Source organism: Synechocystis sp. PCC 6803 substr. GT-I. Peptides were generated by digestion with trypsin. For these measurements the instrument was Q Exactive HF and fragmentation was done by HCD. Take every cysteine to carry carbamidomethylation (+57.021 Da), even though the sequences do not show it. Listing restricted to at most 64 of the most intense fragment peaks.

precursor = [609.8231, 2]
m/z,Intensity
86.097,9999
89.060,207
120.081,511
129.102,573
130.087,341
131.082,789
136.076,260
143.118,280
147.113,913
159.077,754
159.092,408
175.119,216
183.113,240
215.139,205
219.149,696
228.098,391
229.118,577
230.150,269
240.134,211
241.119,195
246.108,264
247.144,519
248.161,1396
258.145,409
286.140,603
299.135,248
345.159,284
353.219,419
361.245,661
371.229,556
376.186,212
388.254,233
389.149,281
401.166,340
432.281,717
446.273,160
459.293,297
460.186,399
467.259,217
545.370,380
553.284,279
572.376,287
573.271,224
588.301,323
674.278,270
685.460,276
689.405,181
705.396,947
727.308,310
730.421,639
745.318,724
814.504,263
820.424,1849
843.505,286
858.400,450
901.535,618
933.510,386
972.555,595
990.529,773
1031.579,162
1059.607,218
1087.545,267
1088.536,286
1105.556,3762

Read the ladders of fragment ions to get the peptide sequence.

The precursor at m/z 609.8231, charge 2+, has a neutral mass of 1217.632 Da.

Beginning at water plus a proton (19.018), read the y ions from the C-terminus:
y1 147.113: +128.095 = K
y2 248.161: +101.048 = T
y3 361.245: +113.084 = L/I
y4 432.281: +71.036 = A
y5 545.370: +113.089 = L/I
y6 705.396: +160.026 = C(+57.02)
y7 820.424: +115.028 = D
y8 933.510: +113.086 = L/I
y9 990.529: +57.019 = G
y10 1105.556: +115.027 = tentatively D
Beyond the last y ion, up to the whole peptide (MH+): 113.08 = L/I

From the N-terminus, the b series, with one proton (1.007) as its origin:
b2 229.118: +228.111 = a gap that could be D + L/I, or E + V, or M + P
b3 286.140: +57.022 = G
b ion 674.278: +388.138 = an unassigned stretch
b ion 858.400: +184.122 = a gap that could be A + L/I
Gap from the last b ion to MH+ - H2O: 342.23 = an unassigned stretch

Putting the steps together: L[115.027 Da]GLDCLALTK. This is not a full sequence. Mass does not tell L from I, so L stands for either.

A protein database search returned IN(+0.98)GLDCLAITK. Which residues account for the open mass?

115.027: N(+0.98), 115.027 by calculation
Total: 1217.633 Da calculated, 1217.632 Da from the precursor.

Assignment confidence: 0.99
Matched peaks:
imm L/I 86.097
y1-H2O 129.102
y1-NH3 130.087
y1 147.113
internal-IT 215.139
b2 229.118
y2-H2O 230.150
y2 248.161
a3 258.145
b3 286.140
internal-CLA 345.159
y3 361.245
internal-LDC 389.149
internal-N(+0.98)GLD 401.166
y4 432.281
internal-DCLA 460.186
y8^2 467.259
y5 545.370
y10^2 553.284
b6 674.278
y6 705.396
y7 820.424
b8 858.400
y8 933.510
y9 990.529
y10-H2O 1087.545
y10-NH3 1088.536
y10 1105.556